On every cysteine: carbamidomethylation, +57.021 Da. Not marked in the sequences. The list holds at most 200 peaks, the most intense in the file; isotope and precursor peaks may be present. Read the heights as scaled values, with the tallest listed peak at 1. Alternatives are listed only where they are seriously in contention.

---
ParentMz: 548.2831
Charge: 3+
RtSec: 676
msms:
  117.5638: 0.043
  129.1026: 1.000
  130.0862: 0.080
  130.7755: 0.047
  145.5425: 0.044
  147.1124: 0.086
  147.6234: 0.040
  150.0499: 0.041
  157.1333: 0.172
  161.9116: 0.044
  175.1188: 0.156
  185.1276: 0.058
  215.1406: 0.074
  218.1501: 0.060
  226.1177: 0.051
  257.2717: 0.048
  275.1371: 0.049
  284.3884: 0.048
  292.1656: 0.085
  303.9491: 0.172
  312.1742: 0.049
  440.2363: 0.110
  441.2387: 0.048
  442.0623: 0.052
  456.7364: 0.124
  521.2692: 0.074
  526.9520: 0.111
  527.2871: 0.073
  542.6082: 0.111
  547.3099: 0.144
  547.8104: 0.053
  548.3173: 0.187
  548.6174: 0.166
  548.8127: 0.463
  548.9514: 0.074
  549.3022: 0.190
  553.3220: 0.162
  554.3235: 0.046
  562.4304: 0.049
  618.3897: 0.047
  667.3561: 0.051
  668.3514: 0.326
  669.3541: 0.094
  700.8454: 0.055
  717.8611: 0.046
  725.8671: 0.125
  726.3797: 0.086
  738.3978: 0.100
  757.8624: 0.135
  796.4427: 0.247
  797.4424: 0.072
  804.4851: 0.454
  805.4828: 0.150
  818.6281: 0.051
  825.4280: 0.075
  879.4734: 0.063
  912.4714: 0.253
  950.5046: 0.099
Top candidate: KNM(ox)EQTVKDLQHR
Match probability: 99%
Mods: oxidation on M3
Error: +1.1 ppm
Backbone bonds with an ion: 8 of 12
Observed mass: 1641.827 Da
Stretches of unproven order: M3-V7
Fragment matches: 175.1188 [y1], 226.1177 [b2-NH3], 312.1742 [y2], 440.2363 [y3], 441.2387 [y3 isotope], 526.9520 [precursor-CH4SO+++], 527.2871 [precursor-CH4SO+++ isotope], 542.6082 [precursor-NH3+++], 553.3220 [y4], 554.3235 [y4 isotope], 668.3514 [y5], 669.3541 [y5 isotope], 700.8454 [y11++], 725.8671 [b12-H2O++], 757.8624 [y12++], 796.4427 [y6], 797.4424 [y6 isotope]

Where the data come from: The sample was sourced from Mus musculus. Enzyme: trypsin. Recorded with HCD fragmentation (instrument: Q Exactive HF).